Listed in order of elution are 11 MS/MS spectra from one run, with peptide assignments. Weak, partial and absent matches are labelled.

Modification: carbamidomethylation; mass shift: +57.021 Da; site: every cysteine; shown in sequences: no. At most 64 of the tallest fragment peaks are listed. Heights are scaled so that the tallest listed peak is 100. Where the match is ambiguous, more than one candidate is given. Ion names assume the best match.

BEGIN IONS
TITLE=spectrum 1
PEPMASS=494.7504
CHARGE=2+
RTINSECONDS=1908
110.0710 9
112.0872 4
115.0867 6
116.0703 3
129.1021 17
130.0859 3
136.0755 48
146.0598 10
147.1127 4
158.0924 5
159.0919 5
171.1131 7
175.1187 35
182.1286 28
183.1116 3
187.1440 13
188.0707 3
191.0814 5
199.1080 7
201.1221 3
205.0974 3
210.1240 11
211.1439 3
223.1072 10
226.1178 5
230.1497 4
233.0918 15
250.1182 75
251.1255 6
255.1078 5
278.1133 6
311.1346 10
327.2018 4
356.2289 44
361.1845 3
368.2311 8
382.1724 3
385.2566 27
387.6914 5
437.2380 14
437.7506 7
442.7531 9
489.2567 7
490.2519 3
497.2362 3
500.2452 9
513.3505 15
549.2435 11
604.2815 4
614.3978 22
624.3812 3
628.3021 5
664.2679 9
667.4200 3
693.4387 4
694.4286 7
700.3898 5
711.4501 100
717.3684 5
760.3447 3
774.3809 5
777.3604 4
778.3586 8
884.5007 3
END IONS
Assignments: 112.09: imm(R-NH3), 158.09: y1-NH3, 159.09: imm(W), 175.12: y1, 255.11: b2-NH3, 437.24: y6(2+), 489.26: y3, 500.25: b4, 604.28: y4, 628.30: b5, 717.37: y5
Peptide candidates:
- DRLDQWR - 0.90
Modifications: none; Precursor error: -2.4 ppm; Explained intensity: 14%; Source protein: Phosphoserine phosphatase (serB2, Q1LJ90); Protein positions: 71-77; Neutral mass: 987.486 Da

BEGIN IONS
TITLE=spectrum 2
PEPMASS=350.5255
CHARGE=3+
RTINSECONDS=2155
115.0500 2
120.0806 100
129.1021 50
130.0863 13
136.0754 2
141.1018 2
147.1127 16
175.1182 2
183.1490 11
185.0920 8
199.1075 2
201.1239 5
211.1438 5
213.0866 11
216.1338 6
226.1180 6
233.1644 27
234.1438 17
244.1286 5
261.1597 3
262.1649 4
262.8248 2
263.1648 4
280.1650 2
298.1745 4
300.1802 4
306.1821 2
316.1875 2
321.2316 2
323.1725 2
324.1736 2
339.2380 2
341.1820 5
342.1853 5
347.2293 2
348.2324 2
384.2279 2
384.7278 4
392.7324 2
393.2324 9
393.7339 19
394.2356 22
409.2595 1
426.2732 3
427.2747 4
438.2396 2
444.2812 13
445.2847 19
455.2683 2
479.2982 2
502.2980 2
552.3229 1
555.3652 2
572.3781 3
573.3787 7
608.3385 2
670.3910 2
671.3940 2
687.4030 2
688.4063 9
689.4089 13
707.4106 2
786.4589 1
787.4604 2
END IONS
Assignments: 115.05: b2, 120.08: imm(F), 129.10: y1-H2O, 130.09: y1-NH3, 147.11: y1, 479.30: y4, 608.34: y5, 707.41: y6
Peptide candidates:
- GGDIVEGFKK - 0.60
Neutral mass: 1048.555 Da

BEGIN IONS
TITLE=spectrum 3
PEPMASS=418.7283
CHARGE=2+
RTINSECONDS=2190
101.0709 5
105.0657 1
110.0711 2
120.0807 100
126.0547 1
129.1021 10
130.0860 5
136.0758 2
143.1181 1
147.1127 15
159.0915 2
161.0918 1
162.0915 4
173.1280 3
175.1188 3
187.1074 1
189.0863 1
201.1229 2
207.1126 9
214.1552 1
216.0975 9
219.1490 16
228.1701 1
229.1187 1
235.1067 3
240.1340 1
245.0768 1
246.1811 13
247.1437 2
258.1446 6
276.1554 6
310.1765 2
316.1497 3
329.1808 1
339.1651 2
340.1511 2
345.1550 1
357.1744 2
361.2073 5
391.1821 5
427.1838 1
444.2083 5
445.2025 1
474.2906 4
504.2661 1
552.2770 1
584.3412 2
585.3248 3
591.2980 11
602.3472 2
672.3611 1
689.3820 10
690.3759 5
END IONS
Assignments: 101.07: imm(Q), 120.08: imm(F), 129.10: y1-H2O, 130.09: y1-NH3, 147.11: y1, 201.12: int ID-CO, 207.11: a2, 216.10: int SQ, 228.17: y2-H2O, 229.12: int ID, 235.11: b2, 246.18: y2, 329.18: int SQI, 345.16: b3-H2O, 357.17: int QID, 361.21: y3, 444.21: int SQID, 474.29: y4, 584.34: y5-H2O, 585.32: y5-NH3, 602.35: y5, 672.36: y6-NH3, 689.38: y6
Peptide candidates:
- FSQIDVK - 0.99
Modifications: none; Precursor error: -2.3 ppm; Explained intensity: 70%; Source protein: EF-hand domain-containing protein (Rmet_3579, Q1LHC5); Protein positions: 86-92; Neutral mass: 835.442 Da

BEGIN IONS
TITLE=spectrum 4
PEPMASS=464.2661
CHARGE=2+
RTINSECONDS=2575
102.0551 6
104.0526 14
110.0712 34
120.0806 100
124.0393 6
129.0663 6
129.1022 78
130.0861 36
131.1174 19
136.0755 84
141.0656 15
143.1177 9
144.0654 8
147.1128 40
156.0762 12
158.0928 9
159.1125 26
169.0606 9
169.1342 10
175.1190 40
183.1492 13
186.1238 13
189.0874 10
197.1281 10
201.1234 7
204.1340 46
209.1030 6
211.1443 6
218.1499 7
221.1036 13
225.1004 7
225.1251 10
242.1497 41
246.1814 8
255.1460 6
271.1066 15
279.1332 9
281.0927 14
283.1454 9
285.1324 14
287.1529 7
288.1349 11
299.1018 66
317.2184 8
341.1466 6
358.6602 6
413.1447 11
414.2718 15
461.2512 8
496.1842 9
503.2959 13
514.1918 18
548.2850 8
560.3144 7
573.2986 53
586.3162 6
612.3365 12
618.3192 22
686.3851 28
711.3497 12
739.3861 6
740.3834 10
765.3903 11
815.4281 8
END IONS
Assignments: 102.06: imm(E), 158.09: y1-NH3, 175.12: y1, 225.13: b2-NH3, 242.15: b2, 287.15: y5(2+), 573.30: y5, 686.39: y6
Peptide candidates:
- LQLPATER - 0.40
Neutral mass: 926.518 Da

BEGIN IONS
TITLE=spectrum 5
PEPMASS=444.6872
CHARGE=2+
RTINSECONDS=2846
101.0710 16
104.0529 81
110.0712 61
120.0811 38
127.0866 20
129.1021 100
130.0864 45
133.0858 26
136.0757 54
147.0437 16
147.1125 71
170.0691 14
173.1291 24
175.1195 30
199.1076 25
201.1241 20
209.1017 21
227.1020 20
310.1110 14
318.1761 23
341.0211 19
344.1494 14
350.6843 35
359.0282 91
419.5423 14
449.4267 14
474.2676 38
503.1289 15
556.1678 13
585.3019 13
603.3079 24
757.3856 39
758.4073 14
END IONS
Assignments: nothing assigned
Peptide candidates: no peptide assigned
Neutral mass: 887.360 Da

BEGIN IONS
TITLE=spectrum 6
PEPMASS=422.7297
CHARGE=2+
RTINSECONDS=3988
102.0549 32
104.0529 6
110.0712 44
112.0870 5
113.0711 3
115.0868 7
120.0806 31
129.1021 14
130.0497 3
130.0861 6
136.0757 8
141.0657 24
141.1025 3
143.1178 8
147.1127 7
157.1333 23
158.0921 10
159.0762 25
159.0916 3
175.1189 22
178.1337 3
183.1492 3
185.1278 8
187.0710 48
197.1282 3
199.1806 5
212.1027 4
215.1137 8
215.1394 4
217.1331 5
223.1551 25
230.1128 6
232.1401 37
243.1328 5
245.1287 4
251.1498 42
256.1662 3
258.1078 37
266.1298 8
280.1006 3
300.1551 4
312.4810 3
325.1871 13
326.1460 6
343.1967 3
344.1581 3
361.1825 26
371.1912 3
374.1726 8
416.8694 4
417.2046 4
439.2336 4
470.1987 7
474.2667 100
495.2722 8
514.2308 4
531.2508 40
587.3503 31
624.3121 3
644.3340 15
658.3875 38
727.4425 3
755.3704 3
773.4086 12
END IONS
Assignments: 102.05: imm(E), 112.09: imm(R-NH3), 158.09: y1-NH3, 159.08: a2, 175.12: y1, 187.07: b2, 300.16: b3, 343.20: a4, 371.19: b4, 474.27: y4, 658.39: y6, 773.41: y7
Peptide candidates:
- ADLAGIER - 0.60
Neutral mass: 843.445 Da

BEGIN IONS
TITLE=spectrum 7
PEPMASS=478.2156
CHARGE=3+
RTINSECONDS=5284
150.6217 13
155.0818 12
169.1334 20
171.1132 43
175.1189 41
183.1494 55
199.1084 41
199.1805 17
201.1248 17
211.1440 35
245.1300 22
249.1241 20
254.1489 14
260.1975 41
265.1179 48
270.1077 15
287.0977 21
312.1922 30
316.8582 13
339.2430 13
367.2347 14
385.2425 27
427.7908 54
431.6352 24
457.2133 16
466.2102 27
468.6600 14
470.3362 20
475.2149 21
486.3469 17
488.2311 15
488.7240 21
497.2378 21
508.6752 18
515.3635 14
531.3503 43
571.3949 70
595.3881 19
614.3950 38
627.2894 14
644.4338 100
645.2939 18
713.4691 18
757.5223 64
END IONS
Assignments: nothing assigned
Peptide candidates: unassigned
Neutral mass: 1431.625 Da

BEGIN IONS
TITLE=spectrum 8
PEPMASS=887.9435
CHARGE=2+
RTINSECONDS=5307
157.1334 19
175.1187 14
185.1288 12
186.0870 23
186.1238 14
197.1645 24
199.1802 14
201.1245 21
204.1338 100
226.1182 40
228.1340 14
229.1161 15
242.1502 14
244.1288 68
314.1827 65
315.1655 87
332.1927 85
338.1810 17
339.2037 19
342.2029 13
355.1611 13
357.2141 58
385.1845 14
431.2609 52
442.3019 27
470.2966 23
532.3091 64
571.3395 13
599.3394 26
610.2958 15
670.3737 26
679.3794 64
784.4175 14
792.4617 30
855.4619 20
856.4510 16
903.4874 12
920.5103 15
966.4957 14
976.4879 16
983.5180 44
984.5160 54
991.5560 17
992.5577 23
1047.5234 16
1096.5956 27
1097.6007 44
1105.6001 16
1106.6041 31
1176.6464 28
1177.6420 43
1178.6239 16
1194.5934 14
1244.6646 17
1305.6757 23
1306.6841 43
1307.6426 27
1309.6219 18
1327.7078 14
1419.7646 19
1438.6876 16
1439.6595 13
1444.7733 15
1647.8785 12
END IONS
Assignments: nothing assigned
Peptide candidates: unknown
Neutral mass: 1773.872 Da
Some peaks fit a peptide that may have been co-isolated: KDLLEANAQIFTVQGK, 2+, precursor 887.99. Ions: 204.13: y2, 244.13: b2, 332.19: y3, 357.21: b3, 431.26: y4, 470.30: b4, 532.31: y5, 599.34: b5, 670.37: b6, 679.38: y6, 784.42: b7, 792.46: y7, 855.46: b8, 983.52: b9, 991.56: y9, 1096.60: b10, 1105.60: y10, 1305.68: y12

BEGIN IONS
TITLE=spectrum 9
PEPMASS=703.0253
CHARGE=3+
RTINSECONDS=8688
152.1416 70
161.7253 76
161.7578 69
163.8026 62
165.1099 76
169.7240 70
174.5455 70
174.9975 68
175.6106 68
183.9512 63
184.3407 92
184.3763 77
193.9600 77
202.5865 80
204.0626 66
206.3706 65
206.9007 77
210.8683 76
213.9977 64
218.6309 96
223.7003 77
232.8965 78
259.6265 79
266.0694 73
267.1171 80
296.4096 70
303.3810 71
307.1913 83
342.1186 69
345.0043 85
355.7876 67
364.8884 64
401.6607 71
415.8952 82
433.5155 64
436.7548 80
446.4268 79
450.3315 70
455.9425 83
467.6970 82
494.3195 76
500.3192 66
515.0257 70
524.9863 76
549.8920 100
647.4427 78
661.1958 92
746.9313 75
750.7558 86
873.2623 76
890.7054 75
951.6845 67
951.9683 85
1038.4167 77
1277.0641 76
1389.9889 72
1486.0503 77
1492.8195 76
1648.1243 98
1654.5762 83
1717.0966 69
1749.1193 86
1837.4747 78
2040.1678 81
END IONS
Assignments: nothing assigned
Peptide candidates: no confident match
Neutral mass: 2106.054 Da

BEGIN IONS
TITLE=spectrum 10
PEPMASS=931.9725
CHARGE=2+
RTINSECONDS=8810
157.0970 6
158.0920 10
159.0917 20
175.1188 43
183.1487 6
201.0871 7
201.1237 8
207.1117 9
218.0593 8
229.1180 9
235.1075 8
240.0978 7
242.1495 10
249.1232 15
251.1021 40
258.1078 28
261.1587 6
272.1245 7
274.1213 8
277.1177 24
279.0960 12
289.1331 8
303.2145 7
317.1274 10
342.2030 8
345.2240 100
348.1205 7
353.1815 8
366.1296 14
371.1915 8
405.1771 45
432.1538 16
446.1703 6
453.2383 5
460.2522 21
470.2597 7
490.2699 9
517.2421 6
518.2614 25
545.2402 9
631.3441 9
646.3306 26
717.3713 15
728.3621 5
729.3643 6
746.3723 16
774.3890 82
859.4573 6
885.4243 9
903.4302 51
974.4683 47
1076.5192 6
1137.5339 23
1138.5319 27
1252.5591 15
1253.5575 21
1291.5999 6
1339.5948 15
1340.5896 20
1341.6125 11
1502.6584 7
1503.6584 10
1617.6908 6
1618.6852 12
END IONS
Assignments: nothing assigned
Peptide candidates: no confident match
Neutral mass: 1861.930 Da
Some peaks fit a peptide that may have been co-isolated: FEQLLDLCGVDYSDYAEGAWDGLR, 3+, precursor 931.42. Ions: 175.12: y1, 277.12: b2, 345.22: y3, 405.18: b3, 460.25: y4, 518.26: b4, 631.34: b5, 646.33: y5, 717.37: y6, 746.37: b6, 774.39: y7, 859.46: b7, 903.43: y8, 974.47: y9, 1137.53: y10, 1252.56: y11, 1339.59: y12, 1502.66: y13, 1617.69: y14

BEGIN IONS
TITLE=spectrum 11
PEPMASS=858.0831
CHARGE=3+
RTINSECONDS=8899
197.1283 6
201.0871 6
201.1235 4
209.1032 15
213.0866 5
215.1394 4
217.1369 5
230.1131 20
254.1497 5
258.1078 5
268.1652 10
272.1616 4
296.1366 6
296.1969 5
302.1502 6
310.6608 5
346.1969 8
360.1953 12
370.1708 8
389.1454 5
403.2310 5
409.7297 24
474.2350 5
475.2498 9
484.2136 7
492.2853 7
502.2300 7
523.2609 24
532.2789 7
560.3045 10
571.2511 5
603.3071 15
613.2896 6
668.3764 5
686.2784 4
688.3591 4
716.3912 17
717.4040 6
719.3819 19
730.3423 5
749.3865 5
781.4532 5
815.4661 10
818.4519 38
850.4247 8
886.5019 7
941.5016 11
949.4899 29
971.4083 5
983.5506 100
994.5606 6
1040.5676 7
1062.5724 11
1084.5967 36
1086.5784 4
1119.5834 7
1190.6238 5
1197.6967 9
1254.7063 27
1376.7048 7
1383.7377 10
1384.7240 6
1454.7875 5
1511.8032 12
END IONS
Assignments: 749.39: y6, 850.42: y7
Peptide candidates:
- AAAEQSIYGGLISSGWMTCGIIMR - 0.60
Neutral mass: 2571.227 Da
Apparently also in the isolation window: AHSLNPVVMIGAEGLTPAVLAEIDR, 3+, precursor 858.46. Ions: 209.10: b2, 296.14: b3, 403.23: y3, 523.26: b5, 603.31: y5, 716.39: y6, 719.38: b7, 815.47: y7, 818.45: b8, 886.50: y8, 949.49: b9, 983.55: y9, 1062.57: b10, 1084.60: y10, 1254.71: y12, 1376.70: b14, 1454.79: y14, 1511.80: y15

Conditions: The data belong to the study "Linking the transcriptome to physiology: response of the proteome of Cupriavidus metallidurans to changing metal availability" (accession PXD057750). The biological source of the sample is Cupriavidus metallidurans CH34. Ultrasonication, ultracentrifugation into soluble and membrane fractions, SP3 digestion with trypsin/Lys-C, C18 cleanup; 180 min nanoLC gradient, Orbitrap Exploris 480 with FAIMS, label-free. Sample details: medium: Tris-buffered mineral salt medium with sodium gluconate. Peptides were generated by digestion with trypsin. The mass spectrometer used was Orbitrap Exploris 480, with HCD as the fragmentation method.